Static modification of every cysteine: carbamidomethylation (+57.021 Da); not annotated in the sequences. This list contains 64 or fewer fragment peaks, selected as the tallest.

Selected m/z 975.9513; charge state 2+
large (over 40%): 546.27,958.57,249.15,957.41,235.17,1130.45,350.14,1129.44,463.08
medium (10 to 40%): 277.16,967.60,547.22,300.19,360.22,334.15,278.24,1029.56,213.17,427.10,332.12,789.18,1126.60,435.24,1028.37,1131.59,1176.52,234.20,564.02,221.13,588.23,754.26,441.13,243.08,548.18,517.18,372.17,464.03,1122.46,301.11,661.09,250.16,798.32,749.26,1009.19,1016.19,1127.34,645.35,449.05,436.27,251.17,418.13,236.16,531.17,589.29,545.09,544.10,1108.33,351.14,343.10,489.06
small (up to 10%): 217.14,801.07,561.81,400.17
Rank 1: HPDVDPSASTNIEFYMK (firm)
Modifications: none
Chemical formula: C86H127N21O29S
Theoretical neutral mass: 1949.8829 Da
Precursor error: +2.6 ppm
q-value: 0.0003
From protein: N-acetyl-S-alkylcysteine sulfoxide monooxygenase (cmoJ, O34974)
Residues the ladder does not order: H1-P2, D5-P6, S7-E13, Y15-K17
Fragment matches: 546.27 = b5-H2O | 235.17 = b2 | 350.14 = b3 | 547.22 = b5-H2O iso1 | 332.12 = b3-H2O | 588.23 = y4 | 441.13 = y3 | 661.09 = b6 | 449.05 = b4 | 351.14 = b3 iso1 | 217.14 = b2-H2O

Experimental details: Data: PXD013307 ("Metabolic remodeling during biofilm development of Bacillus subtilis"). The sample was obtained from Bacillus subtilis subsp. subtilis NCIB 3610 = ATCC 6051 = DSM 10. The sample: strain: NCIB 3610; material: pellicle biofilm cells; time: 28 h. Digestion enzyme: trypsin. Fragmentation was carried out by HCD. The fragment scans are low resolution (about ±0.5 m/z).